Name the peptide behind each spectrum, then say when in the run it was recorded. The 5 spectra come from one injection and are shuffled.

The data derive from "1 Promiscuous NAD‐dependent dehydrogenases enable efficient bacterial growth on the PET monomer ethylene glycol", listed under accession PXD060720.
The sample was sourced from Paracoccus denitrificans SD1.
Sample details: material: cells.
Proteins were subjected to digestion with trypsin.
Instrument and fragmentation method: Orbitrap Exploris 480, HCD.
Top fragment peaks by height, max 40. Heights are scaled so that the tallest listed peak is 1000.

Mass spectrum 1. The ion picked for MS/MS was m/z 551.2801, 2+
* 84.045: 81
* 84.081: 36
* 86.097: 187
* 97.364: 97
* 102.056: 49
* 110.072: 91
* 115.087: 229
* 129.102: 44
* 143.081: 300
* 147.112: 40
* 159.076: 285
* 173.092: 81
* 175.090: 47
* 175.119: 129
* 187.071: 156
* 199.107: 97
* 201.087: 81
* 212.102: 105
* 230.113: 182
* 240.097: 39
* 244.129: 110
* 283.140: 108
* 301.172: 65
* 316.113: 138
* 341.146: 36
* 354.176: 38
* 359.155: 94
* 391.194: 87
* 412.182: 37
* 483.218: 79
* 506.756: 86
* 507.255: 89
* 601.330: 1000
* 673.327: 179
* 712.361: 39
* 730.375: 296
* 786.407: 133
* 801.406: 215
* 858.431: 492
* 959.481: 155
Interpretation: AATGAEPLSER - 0.99
Matched peaks:
175.119 → y1
391.194 → y3
601.330 → y5
301.172 → y5^2
730.375 → y6
801.406 → y7
858.431 → y8
959.481 → y9
143.081 → b2
244.129 → b3
712.361 → y6-H2O
506.756 → y10-H2O^2
283.140 → b4-H2O
354.176 → b5-H2O
483.218 → b6-H2O
115.087 → a2
159.076 → internal TG
173.092 → internal AT
201.087 → internal AE
212.102 → internal ATG-H2O
230.113 → internal ATG
359.155 → internal TGAE
84.045 → imm E-H2O
86.097 → imm L/I
102.056 → imm E
507.255 → y10-H2O^2+i
Recorded at 17.4 min

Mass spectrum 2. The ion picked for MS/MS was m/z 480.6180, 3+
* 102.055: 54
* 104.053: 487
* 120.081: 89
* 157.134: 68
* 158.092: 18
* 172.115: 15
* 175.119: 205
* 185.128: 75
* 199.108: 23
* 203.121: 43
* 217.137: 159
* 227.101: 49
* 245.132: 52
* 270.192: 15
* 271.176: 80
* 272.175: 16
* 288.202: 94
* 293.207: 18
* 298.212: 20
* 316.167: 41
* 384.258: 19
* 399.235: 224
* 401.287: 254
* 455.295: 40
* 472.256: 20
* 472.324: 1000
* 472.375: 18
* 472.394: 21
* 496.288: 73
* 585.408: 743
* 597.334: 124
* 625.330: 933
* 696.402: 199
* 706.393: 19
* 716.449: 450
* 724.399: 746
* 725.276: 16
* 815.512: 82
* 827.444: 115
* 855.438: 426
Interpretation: RIEPEVMIALLR - 0.99
Matched peaks:
175.119 → y1
288.202 → y2
401.287 → y3
472.324 → y4
585.408 → y5
293.207 → y5^2
716.449 → y6
815.512 → y7
270.192 → b2
399.235 → b3
496.288 → b4
625.330 → b5
724.399 → b6
855.438 → b7
158.092 → y1-NH3
271.176 → y2-NH3
384.258 → y3-NH3
455.295 → y4-NH3
706.393 → b6-H2O
597.334 → a5
696.402 → a6
827.444 → a7
157.134 → internal IA-CO
185.128 → internal IA
199.108 → internal EP-CO
217.137 → internal MI-CO
227.101 → internal EP
245.132 → internal MI
298.212 → internal IAL
316.167 → internal MIA
102.055 → imm E
104.053 → imm M
Recorded at 88.0 min

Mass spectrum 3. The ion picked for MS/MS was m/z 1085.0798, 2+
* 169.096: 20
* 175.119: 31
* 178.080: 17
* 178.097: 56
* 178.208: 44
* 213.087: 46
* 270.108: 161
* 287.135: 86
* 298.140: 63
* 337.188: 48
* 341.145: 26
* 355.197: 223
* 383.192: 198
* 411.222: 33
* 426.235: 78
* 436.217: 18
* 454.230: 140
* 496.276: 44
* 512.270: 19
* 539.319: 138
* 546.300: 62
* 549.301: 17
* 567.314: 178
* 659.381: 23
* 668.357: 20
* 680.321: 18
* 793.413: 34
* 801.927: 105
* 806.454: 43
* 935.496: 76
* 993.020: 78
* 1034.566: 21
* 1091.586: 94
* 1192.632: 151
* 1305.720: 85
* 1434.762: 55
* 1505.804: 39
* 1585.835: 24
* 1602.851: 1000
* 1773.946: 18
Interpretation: IAPDGIPAEITGVEFLGSVQR - 0.99
Matched peaks:
175.119 → y1
546.300 → y5
659.381 → y6
806.454 → y7
935.496 → y8
1034.566 → y9
1091.586 → y10
1192.632 → y11
1305.720 → y12
1434.762 → y13
1505.804 → y14
1602.851 → y15
801.927 → y15^2
993.020 → y19^2
454.230 → b5
567.314 → b6
1585.835 → y15-NH3
793.413 → y15-NH3^2
436.217 → b5-H2O
549.301 → b6-H2O
426.235 → a5
539.319 → a6
169.096 → internal AP
213.087 → internal PD
270.108 → internal PDG
298.140 → internal PAE
341.145 → internal APDG
383.192 → internal PDGI
411.222 → internal IPAE
512.270 → internal PAEIT
Recorded at 95.7 min

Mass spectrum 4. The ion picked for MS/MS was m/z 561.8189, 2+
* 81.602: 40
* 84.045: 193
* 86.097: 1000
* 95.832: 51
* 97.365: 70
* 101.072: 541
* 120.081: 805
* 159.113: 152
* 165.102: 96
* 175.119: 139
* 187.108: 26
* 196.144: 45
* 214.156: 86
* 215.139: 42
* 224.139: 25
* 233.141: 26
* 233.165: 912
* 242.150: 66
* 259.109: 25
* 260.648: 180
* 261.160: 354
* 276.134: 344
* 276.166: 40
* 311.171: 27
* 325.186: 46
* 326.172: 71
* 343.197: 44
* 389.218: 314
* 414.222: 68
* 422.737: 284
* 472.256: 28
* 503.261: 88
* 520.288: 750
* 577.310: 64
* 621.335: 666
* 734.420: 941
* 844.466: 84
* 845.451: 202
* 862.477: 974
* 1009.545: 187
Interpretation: IFQLTPFTR - 0.99
Matched peaks:
175.119 → y1
276.166 → y2
520.288 → y4
260.648 → y4^2
621.335 → y5
311.171 → y5^2
734.420 → y6
862.477 → y7
1009.545 → y8
261.160 → b2
389.218 → b3
503.261 → y4-NH3
844.466 → y7-H2O
845.451 → y7-NH3
422.737 → y7-H2O^2
233.165 → a2
214.156 → internal QL-CO
215.139 → internal LT
242.150 → internal QL
276.134 → internal FQ
325.186 → internal QLT-H2O
343.197 → internal QLT
84.045 → imm Q-NH3
86.097 → imm L/I
101.072 → imm Q
120.081 → imm F
Recorded at 73.3 min

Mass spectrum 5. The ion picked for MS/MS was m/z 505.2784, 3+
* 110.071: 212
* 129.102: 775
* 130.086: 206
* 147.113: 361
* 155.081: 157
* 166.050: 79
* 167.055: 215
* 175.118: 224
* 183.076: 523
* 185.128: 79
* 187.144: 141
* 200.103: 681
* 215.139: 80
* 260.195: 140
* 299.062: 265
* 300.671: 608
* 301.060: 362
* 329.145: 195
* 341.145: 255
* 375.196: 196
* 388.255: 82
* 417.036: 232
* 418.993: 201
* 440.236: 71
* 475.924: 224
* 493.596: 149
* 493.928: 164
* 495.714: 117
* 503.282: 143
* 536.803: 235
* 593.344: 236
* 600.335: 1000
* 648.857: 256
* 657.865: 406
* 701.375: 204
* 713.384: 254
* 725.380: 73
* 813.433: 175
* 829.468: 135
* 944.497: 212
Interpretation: AQELKDKTPDQLK - 0.99
Matched peaks:
147.113 → y1
260.195 → y2
388.255 → y3
503.282 → y4
600.335 → y5
300.671 → y5^2
701.375 → y6
829.468 → y7
944.497 → y8
536.803 → y9^2
593.344 → y10^2
657.865 → y11^2
200.103 → b2
329.145 → b3
129.102 → y1-H2O
130.086 → y1-NH3
648.857 → y11-H2O^2
713.384 → y12-NH3^2
183.076 → b2-NH3
341.145 → internal PDQ
Recorded at 16.1 min